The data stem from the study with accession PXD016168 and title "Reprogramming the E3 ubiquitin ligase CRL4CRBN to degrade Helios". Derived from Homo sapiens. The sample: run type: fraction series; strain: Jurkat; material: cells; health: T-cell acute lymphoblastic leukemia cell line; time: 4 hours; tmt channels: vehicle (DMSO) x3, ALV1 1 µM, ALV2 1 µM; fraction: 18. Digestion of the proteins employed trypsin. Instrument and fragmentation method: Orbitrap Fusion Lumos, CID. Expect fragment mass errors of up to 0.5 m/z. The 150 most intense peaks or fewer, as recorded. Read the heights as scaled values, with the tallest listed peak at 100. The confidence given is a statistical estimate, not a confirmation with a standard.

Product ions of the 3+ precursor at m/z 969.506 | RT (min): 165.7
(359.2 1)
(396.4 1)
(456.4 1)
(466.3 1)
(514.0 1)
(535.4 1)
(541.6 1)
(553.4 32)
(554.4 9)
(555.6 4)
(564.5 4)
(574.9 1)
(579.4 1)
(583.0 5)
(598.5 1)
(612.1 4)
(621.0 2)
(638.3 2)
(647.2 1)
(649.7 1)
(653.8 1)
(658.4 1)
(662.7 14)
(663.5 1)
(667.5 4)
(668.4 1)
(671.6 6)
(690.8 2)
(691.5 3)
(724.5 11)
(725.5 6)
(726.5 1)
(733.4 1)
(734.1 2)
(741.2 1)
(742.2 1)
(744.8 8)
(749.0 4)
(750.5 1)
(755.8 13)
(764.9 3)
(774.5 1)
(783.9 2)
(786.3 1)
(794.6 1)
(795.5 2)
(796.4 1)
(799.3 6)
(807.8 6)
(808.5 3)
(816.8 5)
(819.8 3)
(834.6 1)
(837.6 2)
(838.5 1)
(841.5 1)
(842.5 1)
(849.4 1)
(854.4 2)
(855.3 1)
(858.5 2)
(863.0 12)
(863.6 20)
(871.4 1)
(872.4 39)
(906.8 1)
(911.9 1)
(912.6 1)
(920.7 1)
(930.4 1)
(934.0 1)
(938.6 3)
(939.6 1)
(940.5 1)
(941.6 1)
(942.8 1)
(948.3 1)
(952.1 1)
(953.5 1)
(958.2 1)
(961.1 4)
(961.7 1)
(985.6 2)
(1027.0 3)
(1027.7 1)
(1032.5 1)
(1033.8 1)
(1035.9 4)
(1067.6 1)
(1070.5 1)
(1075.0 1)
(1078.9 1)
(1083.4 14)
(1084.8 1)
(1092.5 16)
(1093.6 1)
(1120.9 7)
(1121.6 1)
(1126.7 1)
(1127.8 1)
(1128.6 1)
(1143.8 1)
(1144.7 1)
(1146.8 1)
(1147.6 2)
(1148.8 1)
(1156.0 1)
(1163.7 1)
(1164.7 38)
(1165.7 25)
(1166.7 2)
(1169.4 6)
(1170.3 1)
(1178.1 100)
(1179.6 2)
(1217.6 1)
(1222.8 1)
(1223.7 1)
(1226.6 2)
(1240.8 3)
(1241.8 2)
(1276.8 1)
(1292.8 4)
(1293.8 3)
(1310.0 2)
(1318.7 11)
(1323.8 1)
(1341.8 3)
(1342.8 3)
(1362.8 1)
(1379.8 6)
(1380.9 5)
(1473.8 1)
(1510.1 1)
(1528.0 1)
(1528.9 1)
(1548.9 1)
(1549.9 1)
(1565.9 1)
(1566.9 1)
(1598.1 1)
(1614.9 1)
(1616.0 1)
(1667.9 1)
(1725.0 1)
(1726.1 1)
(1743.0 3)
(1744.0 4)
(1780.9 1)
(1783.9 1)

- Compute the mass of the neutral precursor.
  (m/z − 1.00728) × 3 = 2905.496 Da.

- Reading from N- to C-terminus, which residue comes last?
  Arginine, i.e. R.

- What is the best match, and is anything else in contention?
  1. [TMT6plex]-LHVFDANTLTWSQPETLGNPPSPR | 0.99

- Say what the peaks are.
  y5+ (553.4); y5+ 13C (554.4); b8++ (564.5); y11++ (583.0); b9++ (621.0); b10-H2O++ (662.7); y6+ (667.5); y6+ 13C (668.4); b10++ (671.6); y7+ (724.5); y7+ 13C (725.5); b11-H2O++ (755.8); y8+ (837.6); y8+ 13C (838.5); b13-H2O++ (863.0); b13++ (872.4); y9+ (938.6); y9+ 13C (939.6); b16++ (1035.9); b17-H2O++ (1083.4); b17++ (1092.5); b18++ (1120.9); y11+ (1164.7); y11+ 13C (1165.7); b9+ (1240.8); b9+ 13C (1241.8); y12+ (1292.8); y12+ 13C (1293.8); b10+ (1341.8); b10+ 13C (1342.8); y13+ (1379.8); y13+ 13C (1380.9); b13+ (1743.0)

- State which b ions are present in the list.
  b8, b9, b10, b13, b16, b17 and b18.